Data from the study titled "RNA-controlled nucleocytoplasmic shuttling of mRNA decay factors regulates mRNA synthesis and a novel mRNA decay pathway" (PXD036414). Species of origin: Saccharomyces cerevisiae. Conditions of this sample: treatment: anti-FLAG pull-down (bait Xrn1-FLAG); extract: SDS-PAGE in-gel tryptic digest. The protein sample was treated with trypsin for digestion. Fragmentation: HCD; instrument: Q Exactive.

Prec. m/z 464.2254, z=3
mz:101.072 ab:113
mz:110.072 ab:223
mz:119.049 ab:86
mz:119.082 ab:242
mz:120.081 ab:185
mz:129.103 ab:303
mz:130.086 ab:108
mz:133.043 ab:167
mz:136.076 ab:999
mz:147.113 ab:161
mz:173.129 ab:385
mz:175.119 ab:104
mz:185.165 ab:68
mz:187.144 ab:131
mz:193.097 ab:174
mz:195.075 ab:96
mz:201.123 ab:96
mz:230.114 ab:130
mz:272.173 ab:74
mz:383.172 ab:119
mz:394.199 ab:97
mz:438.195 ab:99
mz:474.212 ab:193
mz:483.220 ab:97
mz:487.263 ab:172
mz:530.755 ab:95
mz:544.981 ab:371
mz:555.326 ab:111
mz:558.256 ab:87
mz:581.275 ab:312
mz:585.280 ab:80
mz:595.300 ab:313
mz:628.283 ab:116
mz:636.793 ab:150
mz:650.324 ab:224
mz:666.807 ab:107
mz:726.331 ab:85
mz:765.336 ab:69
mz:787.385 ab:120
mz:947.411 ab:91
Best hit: TQTLC(+57.02)HYTNPR
Assignment confidence: near certain
PTMs: carbamidomethylation on C5; Chemical formula: C58H91N19O19S; Calculated mass: 1389.6459 Da; Precursor mass error: +6.1 ppm; Cleavages seen: 8 of 10; Organism: Saccharomyces cerevisiae; Residues whose order the peaks leave open: T1-Q2, T8-N9
Peaks accounted for: Y immonium = 136.076, y9²⁺ = 581.275, y5 = 650.324, H immonium = 110.072, y7²⁺ = 474.212, y4 = 487.263, C(cam) immonium = 133.043, y10-NH3²⁺ = 636.793, b2 = 230.114, y6 = 787.385, Q immonium = 101.072, y1 = 175.119, y6²⁺ = 394.199, y8²⁺ = 530.755, y7 = 947.411, y2 = 272.173